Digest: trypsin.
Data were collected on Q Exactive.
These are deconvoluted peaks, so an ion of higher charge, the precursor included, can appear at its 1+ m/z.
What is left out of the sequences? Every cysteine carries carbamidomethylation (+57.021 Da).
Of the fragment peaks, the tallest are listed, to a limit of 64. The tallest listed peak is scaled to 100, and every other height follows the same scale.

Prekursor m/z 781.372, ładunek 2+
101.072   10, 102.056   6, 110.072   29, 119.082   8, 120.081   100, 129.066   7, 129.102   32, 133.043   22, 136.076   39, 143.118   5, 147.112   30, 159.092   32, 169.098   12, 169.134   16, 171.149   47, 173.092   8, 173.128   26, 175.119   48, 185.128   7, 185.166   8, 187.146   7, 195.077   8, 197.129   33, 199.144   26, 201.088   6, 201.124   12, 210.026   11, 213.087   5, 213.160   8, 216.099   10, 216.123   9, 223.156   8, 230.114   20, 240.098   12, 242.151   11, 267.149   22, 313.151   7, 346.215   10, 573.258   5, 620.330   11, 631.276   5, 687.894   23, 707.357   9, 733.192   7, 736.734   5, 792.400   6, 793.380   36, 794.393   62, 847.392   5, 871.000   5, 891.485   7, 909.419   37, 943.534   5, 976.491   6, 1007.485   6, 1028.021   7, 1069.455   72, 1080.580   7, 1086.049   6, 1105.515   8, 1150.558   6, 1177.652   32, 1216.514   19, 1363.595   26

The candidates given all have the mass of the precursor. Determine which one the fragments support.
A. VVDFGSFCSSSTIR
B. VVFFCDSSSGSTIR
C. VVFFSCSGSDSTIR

B, which is VVFFCDSSSGSTIR. b and y ions that find a matching peak: 3 for A, 10 for B and 6 for C.

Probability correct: 0.99
Peak assignments: imm. F (120.08) | imm. C(cam) (133.04) | a2 (171.15) | y1 (175.12) | b2 (199.14) | b3 (346.22) | y6 (620.33) | y7 (707.36) | y8 (794.39) | y9 (909.42) | y10 (1069.46) | y11 (1216.51) | y12 (1363.60)